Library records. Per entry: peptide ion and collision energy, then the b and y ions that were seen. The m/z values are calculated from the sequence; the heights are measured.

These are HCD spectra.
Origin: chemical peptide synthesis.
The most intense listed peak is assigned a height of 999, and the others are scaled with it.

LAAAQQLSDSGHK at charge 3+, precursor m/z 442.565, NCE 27
m/z:147.113 | i:70 | ion:y1
m/z:185.128 | i:519 | ion:b2
m/z:214.616 | i:20 | ion:y4^2
m/z:256.166 | i:120 | ion:b3
m/z:284.172 | i:60 | ion:y2
m/z:315.646 | i:70 | ion:y6^2
m/z:327.203 | i:90 | ion:b4
m/z:341.193 | i:50 | ion:y3
m/z:372.188 | i:40 | ion:y7^2
m/z:428.225 | i:290 | ion:y4
m/z:436.217 | i:20 | ion:y8^2
m/z:455.261 | i:120 | ion:b5
m/z:500.246 | i:150 | ion:y9^2
m/z:535.765 | i:310 | ion:y10^2
m/z:543.252 | i:230 | ion:y5
m/z:571.283 | i:599 | ion:y11^2
m/z:583.320 | i:210 | ion:b6
m/z:606.802 | i:440 | ion:y12^2
m/z:630.284 | i:999 | ion:y6
m/z:696.404 | i:10 | ion:b7
m/z:743.368 | i:450 | ion:y7
m/z:871.427 | i:250 | ion:y8
m/z:999.485 | i:40 | ion:y9
m/z:1070.522 | i:20 | ion:y10

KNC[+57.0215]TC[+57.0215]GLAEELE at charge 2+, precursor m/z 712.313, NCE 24
m/z:148.060 | i:390 | ion:y1
m/z:261.145 | i:659 | ion:y2
m/z:390.187 | i:120 | ion:y3
m/z:403.176 | i:30 | ion:b3
m/z:417.683 | i:20 | ion:b7^2
m/z:453.202 | i:70 | ion:b8^2
m/z:504.223 | i:50 | ion:b4
m/z:517.723 | i:270 | ion:b9^2
m/z:519.230 | i:100 | ion:y4
m/z:582.245 | i:809 | ion:b10^2
m/z:590.267 | i:120 | ion:y5
m/z:638.787 | i:270 | ion:b11^2
m/z:664.254 | i:90 | ion:b5
m/z:721.276 | i:60 | ion:b6
m/z:760.372 | i:40 | ion:y7
m/z:834.360 | i:519 | ion:b7
m/z:905.397 | i:380 | ion:b8
m/z:920.403 | i:30 | ion:y8
m/z:1034.439 | i:370 | ion:b9
m/z:1163.482 | i:999 | ion:b10
m/z:1181.481 | i:30 | ion:y10
m/z:1276.566 | i:130 | ion:b11

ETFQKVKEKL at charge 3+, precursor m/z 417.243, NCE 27
m/z:132.102 | i:130 | ion:y1
m/z:231.098 | i:40 | ion:b2
m/z:259.171 | i:30 | ion:y4^2
m/z:260.197 | i:80 | ion:y2
m/z:308.705 | i:50 | ion:y5^2
m/z:372.753 | i:220 | ion:y6^2
m/z:389.239 | i:70 | ion:y3
m/z:436.782 | i:180 | ion:y7^2
m/z:510.316 | i:699 | ion:y8^2
m/z:517.334 | i:140 | ion:y4
m/z:559.814 | i:999 | ion:b9^2
m/z:560.840 | i:340 | ion:y9^2
m/z:616.403 | i:80 | ion:y5
m/z:744.498 | i:90 | ion:y6
m/z:872.556 | i:20 | ion:y7
m/z:990.525 | i:10 | ion:b8

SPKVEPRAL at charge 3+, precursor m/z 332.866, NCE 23
m/z:132.102 | i:50 | ion:y1
m/z:157.097 | i:50 | ion:b3^2
m/z:185.092 | i:30 | ion:b2
m/z:203.139 | i:20 | ion:y2
m/z:228.650 | i:130 | ion:y4^2
m/z:271.153 | i:60 | ion:b5^2
m/z:313.187 | i:60 | ion:b3
m/z:359.240 | i:70 | ion:y3
m/z:397.730 | i:70 | ion:b7^2
m/z:406.753 | i:160 | ion:y7^2
m/z:412.255 | i:130 | ion:b4
m/z:433.248 | i:80 | ion:b8^2
m/z:455.279 | i:679 | ion:y8^2
m/z:456.293 | i:999 | ion:y4
m/z:541.298 | i:50 | ion:b5
m/z:585.336 | i:90 | ion:y5
m/z:684.404 | i:250 | ion:y6
m/z:812.499 | i:30 | ion:y7

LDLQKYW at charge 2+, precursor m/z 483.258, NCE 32
m/z:205.097 | i:619 | ion:y1
m/z:229.118 | i:999 | ion:b2
m/z:368.160 | i:320 | ion:y2
m/z:496.255 | i:889 | ion:y3
m/z:624.314 | i:360 | ion:y4
m/z:737.398 | i:470 | ion:y5
m/z:852.425 | i:380 | ion:y6

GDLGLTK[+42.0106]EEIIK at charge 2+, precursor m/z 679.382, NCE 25
m/z:147.113 | i:210 | ion:y1
m/z:173.056 | i:20 | ion:b2
m/z:260.197 | i:150 | ion:y2
m/z:286.140 | i:150 | ion:b3
m/z:343.161 | i:290 | ion:b4
m/z:373.281 | i:70 | ion:y3
m/z:451.763 | i:80 | ion:y7^2
m/z:456.245 | i:350 | ion:b5
m/z:502.324 | i:100 | ion:y4
m/z:508.305 | i:120 | ion:y8^2
m/z:536.816 | i:130 | ion:y9^2
m/z:557.293 | i:100 | ion:b6
m/z:593.358 | i:450 | ion:y10^2
m/z:631.366 | i:200 | ion:y5
m/z:650.872 | i:20 | ion:y11^2
m/z:727.398 | i:50 | ion:b7
m/z:801.472 | i:330 | ion:y6
m/z:856.441 | i:30 | ion:b8
m/z:902.519 | i:999 | ion:y7
m/z:985.484 | i:30 | ion:b9
m/z:1015.603 | i:190 | ion:y8
m/z:1072.625 | i:450 | ion:y9
m/z:1098.568 | i:60 | ion:b10
m/z:1185.709 | i:20 | ion:y10
m/z:1211.652 | i:60 | ion:b11

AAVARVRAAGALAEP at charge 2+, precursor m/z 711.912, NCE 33
m/z:116.071 | i:140 | ion:y1
m/z:143.081 | i:10 | ion:b2
m/z:242.150 | i:30 | ion:b3
m/z:245.113 | i:60 | ion:y2
m/z:313.187 | i:10 | ion:b4
m/z:362.732 | i:10 | ion:b7^2
m/z:433.770 | i:10 | ion:b9^2
m/z:462.280 | i:10 | ion:b10^2
m/z:469.288 | i:20 | ion:b5
m/z:497.799 | i:30 | ion:b11^2
m/z:554.341 | i:70 | ion:b12^2
m/z:589.859 | i:140 | ion:b13^2
m/z:640.875 | i:150 | ion:y13^2
m/z:654.381 | i:999 | ion:b14^2
m/z:724.458 | i:20 | ion:b7
m/z:954.537 | i:20 | ion:y10

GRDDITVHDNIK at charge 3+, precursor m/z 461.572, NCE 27
m/z:147.113 | i:261 | ion:y1
m/z:214.130 | i:22 | ion:b2
m/z:222.596 | i:11 | ion:b4^2
m/z:260.197 | i:33 | ion:y2
m/z:279.138 | i:11 | ion:b5^2
m/z:313.666 | i:706 | ion:y5^2
m/z:329.157 | i:33 | ion:b3
m/z:329.661 | i:119 | ion:b6^2
m/z:363.201 | i:174 | ion:y6^2
m/z:374.240 | i:130 | ion:y3
m/z:413.725 | i:152 | ion:y7^2
m/z:444.184 | i:543 | ion:b4
m/z:447.725 | i:163 | ion:b8^2
m/z:470.267 | i:217 | ion:y8^2
m/z:489.267 | i:369 | ion:y4
m/z:505.239 | i:358 | ion:b9^2
m/z:527.780 | i:22 | ion:y9^2
m/z:557.268 | i:413 | ion:b5
m/z:562.260 | i:999 | ion:b10^2
m/z:585.293 | i:43 | ion:y10^2
m/z:618.802 | i:261 | ion:b11^2
m/z:626.326 | i:869 | ion:y5
m/z:658.315 | i:543 | ion:b6
m/z:725.394 | i:261 | ion:y6
m/z:757.384 | i:380 | ion:b7
m/z:826.442 | i:87 | ion:y7
m/z:894.443 | i:11 | ion:b8